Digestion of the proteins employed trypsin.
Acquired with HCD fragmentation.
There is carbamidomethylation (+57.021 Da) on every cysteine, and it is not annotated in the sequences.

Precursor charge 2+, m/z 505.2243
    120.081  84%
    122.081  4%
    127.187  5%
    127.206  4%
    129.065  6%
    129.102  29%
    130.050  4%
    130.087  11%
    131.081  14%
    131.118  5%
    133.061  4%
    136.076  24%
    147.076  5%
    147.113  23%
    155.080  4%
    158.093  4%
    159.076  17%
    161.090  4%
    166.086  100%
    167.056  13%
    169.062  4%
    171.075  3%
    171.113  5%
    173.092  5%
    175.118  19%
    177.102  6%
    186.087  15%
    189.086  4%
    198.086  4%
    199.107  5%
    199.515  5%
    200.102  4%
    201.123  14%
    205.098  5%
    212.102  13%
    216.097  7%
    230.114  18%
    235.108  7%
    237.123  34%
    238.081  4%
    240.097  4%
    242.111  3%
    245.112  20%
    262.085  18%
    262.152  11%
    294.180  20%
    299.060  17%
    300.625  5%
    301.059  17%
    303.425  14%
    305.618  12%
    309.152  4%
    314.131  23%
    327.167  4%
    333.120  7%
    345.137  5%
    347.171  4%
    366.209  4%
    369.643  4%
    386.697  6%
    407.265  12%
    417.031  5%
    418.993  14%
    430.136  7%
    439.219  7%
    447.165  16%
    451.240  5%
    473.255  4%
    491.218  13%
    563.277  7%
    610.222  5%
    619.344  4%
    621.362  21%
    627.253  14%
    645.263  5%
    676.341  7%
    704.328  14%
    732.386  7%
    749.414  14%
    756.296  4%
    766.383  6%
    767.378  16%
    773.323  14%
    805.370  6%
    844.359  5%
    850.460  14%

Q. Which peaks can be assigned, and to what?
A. 166.09 y1 +F | 237.12 y2 +A | 563.28 y5 +PTQ | 186.09 b2 +GQ | 333.12 b3 +M[Oxidation] | 447.17 b4 +N | 645.26 b6 +PT | 773.32 b7 +Q | 844.36 b8 +A | 347.17 y3-H2O | 169.06 b2-NH3 | 430.14 b4-NH3 | 627.25 b6-H2O | 756.30 b7-NH3 | 158.09 a2 | 309.15 PTQ-H2O internal | 327.17 PTQ internal | 120.08 imm. F

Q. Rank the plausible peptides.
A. GQM[Oxidation]NPTQAF
Probability correct: 99%